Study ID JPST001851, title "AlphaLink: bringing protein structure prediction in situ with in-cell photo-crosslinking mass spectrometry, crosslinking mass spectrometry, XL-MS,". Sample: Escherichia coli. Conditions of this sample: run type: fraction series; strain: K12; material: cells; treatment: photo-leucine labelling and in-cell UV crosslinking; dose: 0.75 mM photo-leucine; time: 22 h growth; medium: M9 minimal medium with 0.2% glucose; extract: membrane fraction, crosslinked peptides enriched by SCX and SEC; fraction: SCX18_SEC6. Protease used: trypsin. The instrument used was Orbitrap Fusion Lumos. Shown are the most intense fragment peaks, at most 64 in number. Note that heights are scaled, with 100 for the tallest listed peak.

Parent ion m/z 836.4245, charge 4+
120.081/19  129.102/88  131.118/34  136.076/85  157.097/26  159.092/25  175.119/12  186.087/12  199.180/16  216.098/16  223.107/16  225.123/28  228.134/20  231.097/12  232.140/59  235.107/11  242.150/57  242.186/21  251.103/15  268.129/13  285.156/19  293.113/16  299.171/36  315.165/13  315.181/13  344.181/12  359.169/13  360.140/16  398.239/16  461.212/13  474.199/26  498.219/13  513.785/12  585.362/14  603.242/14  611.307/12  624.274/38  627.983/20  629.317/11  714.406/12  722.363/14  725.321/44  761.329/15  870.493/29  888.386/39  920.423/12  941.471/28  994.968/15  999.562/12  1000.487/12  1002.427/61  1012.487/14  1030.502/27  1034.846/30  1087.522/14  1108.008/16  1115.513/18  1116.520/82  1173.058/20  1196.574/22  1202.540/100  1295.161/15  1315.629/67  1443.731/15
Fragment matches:
120.08 imm F
129.10 internal-GV-CO
136.08 imm Y
157.10 internal-GV
159.09 imm W
175.12 y1
186.09 internal-QG
225.12 b2-NH3
228.13 internal-IN
231.10 internal-ET
232.14 y2
242.15 b2
242.19 internal-LK
285.16 internal-QGV
299.17 b3
315.17 internal-SIN
315.18 internal-WK
344.18 internal-TEL
359.17 internal-PFN
360.14 internal-ETE
398.24 b4
461.21 y4
474.20 internal-PFND
603.24 internal-PFNDE
611.31 b6-NH3
624.27 y5
722.36 y12++
725.32 y6
888.39 y7
941.47 b16-H2O++
1002.43 y8
1108.01 y18-NH3++
1115.51 y9
1116.52 y18++
1173.06 y19++
1202.54 y10
1315.63 y11
1443.73 y12
Match: IQGVETELKIPFNDEWKLSINYTYNDGR
Confidence: 50%
Runners-up: IQGVETELKIPFNDEWKLSLNYTYNDGR 50%